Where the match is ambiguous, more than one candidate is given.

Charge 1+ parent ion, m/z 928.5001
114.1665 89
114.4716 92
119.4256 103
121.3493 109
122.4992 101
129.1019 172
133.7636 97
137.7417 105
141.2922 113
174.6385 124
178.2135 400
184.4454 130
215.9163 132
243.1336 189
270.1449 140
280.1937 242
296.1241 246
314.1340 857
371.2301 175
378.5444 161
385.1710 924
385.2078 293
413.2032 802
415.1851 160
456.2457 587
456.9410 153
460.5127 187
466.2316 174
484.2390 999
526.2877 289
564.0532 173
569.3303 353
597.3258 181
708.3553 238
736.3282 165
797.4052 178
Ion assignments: 270.14 = b3 | 385.17 = b4 | 484.24 = b5 | 597.33 = b6 | 797.41 = b8 | 466.23 = b5-18 | 708.36 = b7-18 | 456.25 = a5 | 569.33 = a6 | 296.12 = internal-PTD-18 | 314.13 = internal-PTD | 413.20 = internal-PTDV | 526.29 = internal-PTDVL
Possible sequences:
1. APTDVLEAL (prob. 98%)
PTMs: none
Chemical formula: C41H69N9O15
Precursor error: +1.6 ppm
Matched intensity: 62%
Backbone bonds with an ion: 5 of 8
From protein: Midasin (MDN1, Q9NU22)
Measured neutral mass: 927.493 Da

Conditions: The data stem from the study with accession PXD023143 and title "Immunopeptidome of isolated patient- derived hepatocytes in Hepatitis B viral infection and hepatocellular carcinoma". The sample derives from Homo sapiens. Conditions of this sample: extract: HLA-I bound peptides (immunoprecipitation). The samples were not digested with a protease. Fragmentation: HCD; instrument: Orbitrap Fusion Lumos.